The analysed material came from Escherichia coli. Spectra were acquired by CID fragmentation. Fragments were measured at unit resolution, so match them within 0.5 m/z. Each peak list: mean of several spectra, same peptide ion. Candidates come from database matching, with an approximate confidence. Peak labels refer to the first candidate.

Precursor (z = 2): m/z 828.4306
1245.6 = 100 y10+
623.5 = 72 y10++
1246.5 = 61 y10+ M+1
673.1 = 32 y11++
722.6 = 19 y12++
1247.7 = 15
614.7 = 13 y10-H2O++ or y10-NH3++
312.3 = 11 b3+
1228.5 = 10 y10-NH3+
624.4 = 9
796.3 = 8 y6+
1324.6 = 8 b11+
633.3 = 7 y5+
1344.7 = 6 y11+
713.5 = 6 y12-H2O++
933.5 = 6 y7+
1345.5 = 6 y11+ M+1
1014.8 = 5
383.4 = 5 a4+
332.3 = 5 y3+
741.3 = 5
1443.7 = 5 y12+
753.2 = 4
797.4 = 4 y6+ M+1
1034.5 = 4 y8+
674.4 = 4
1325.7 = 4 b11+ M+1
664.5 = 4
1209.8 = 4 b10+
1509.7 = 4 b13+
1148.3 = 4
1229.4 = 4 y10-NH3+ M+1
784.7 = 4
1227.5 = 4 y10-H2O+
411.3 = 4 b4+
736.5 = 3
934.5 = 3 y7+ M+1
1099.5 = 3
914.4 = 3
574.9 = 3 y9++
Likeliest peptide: LVVVPNTHYWDNAK [99%]
Mods: none; Chemical formula: C77H114N20O21; Cleavages seen: 11 of 13; Protein match: Periplasmic murein peptide-binding protein MppA (mppA, P77348); Species: Escherichia coli; Residues the ladder does not order: L1-V2, N12-A13